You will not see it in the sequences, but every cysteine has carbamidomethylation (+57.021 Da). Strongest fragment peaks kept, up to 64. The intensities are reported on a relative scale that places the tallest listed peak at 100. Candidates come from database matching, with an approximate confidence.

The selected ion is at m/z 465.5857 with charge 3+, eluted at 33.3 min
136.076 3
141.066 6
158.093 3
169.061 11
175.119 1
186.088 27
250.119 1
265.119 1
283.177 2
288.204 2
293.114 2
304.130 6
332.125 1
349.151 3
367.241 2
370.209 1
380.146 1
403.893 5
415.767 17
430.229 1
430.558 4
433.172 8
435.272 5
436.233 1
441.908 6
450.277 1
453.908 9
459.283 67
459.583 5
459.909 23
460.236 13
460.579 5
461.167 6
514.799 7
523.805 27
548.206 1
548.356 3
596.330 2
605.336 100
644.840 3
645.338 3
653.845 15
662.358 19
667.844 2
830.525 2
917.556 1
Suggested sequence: ANYESPGKIFLR
Probability correct: 0.99
Molecular formula: C64H99N17O18; Bonds covered: 10 of 11; Measured neutral mass: 1393.735 Da
Interpreted peaks: 175.119: y1 | 288.204: y2 | 435.272: y3 | 548.356: y4 | 367.241: y6++ | 830.525: y7 | 415.767: y7++ | 917.556: y8 | 459.283: y8++ | 523.805: y9++ | 605.336: y10++ | 403.893: y10+++ | 662.358: y11++ | 441.908: y11+++ | 186.088: b2 | 349.151: b3 | 450.277: y8-H2O++ | 514.799: y9-H2O++ | 596.330: y10-H2O++ | 653.845: y11-NH3++ | 169.061: b2-NH3 | 332.125: b3-NH3 | 461.167: b4-NH3 | 548.206: b5-NH3 | 158.093: a2 | 459.583: precursor-H2O+++ | 459.909: precursor-NH3+++ | 265.119: int YE-CO | 283.177: int PGK | 293.114: int YE | 370.209: int SPGK | 380.146: int YES | 136.076: Y immonium

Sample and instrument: Conditions of this sample: run type: standard. For these spectra the fragmentation method was HCD. The peptides are synthetic standards.